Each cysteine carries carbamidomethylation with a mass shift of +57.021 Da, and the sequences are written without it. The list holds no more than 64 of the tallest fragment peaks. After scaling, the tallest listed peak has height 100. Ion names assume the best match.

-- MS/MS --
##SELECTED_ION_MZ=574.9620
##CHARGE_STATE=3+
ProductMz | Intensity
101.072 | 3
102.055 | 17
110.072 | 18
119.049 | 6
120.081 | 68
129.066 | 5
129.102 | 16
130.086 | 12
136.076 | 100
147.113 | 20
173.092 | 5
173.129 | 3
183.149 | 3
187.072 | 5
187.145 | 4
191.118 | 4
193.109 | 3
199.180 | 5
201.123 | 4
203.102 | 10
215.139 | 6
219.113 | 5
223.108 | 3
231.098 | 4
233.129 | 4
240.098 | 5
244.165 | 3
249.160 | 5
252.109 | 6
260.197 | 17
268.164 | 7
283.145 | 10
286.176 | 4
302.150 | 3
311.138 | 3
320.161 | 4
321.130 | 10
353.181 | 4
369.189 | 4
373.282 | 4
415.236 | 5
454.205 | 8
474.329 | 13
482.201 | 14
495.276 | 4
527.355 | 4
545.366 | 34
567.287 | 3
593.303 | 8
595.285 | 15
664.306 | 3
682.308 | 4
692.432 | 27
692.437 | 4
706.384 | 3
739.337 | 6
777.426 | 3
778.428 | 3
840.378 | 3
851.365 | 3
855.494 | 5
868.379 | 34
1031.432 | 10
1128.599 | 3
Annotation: y_1 = 147.113, y_2 = 260.197, y_3 = 373.282, y_3 2+ = 187.145, y_4 = 474.329, y_5 = 545.366, y_6 = 692.432, y_7 = 855.494, y_10 = 1128.599, b_2 = 231.098, b_4 = 482.201, b_5 = 595.285, b_6 = 682.308, b_7 = 739.337, b_8 = 868.379, b_9 = 1031.432, y_1-H2O = 129.102, y_1-NH3 = 130.086, y_5-H2O = 527.355, b_6-H2O = 664.306, b_8-NH3 = 851.365, a_2 = 203.102, a_4 = 454.205, a_5 = 567.287, int. AT = 173.092, int. IS-CO = 173.129, int. GE = 187.072, int. FA-CO = 191.118, int. IS = 201.123, int. TI = 215.139, int. FA = 219.113, int. NH = 252.109, int. ATI-H2O = 268.164, int. YF-CO = 283.145, int. ATI = 286.176, int. FAT-H2O = 302.150, int. YF = 311.138, int. FAT = 320.161, immonium E = 102.055, immonium H = 110.072, immonium F = 120.081, immonium Y = 136.076
Peptide candidates: {"TENHISGEYFATIIK": "99%"}
Formula: C78H119N19O25
Theoretical neutral mass: 1721.8625 Da
Protein match: AMP deaminase (ampd1, Q6P3G5)
Protein positions: 365-379
Residues the ladder does not order: T1-E2, N3-H4

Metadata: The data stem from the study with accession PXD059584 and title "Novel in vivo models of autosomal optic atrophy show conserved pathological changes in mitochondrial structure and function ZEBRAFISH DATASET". Species of origin: Danio rerio. The sample: material: larval heads. Protein digestion was performed with trypsin. Mass spectrometer used: Q Exactive. Fragment m/z values are singly charged equivalents where a charge could be assigned, and as recorded otherwise.